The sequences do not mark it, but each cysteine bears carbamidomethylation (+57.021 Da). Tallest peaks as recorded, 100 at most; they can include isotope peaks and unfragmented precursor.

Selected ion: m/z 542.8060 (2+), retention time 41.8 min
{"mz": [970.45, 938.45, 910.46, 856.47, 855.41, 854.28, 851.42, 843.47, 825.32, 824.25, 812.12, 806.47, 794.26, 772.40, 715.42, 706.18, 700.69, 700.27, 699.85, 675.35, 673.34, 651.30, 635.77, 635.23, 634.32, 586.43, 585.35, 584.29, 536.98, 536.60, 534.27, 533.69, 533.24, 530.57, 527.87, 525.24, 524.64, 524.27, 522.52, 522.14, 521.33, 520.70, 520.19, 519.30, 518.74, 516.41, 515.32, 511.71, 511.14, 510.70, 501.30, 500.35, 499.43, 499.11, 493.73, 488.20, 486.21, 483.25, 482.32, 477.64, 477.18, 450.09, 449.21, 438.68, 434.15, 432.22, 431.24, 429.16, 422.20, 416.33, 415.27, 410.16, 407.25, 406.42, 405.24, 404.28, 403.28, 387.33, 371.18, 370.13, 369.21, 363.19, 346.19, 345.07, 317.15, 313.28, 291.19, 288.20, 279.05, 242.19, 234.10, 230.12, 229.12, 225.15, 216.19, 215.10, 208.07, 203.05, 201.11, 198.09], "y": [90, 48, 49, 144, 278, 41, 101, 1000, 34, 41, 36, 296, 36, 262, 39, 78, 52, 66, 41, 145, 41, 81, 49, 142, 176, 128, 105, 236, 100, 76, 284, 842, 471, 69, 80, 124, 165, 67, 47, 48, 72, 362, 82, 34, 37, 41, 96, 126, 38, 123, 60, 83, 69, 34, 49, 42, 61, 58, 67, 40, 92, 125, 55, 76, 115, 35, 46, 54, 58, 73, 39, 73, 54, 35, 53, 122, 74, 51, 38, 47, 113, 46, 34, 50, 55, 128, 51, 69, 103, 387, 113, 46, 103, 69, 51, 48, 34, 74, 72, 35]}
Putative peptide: LQAGEAQVIR (confidence 99%)
PTMs: none; Monoisotopic mass: 1083.6037 Da; Explained intensity: 31%; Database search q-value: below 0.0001; Residues the ladder does not order: L1-Q2
Fragment matches:
m/z 225.15: b2-NH3
m/z 242.19: b2
m/z 288.20: y2
m/z 313.28: b3
m/z 369.21: y3-H2O
m/z 387.33: y3
m/z 482.32: b5-NH3
m/z 515.32: y4
m/z 516.41: y4 isotope
m/z 533.69: precursor-H2O 2+
m/z 586.43: y5
m/z 715.42: y6
m/z 772.40: y7
m/z 843.47: y8
m/z 910.46: b9

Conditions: The biological material was derived from Prymnesium parvum. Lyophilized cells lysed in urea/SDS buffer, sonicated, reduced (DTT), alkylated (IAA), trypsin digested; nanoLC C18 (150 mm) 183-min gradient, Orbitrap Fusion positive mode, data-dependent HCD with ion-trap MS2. enzyme=trypsin. Acquisition: CID on Orbitrap Fusion. Low-resolution MS/MS; allow 0.5 m/z on fragment masses.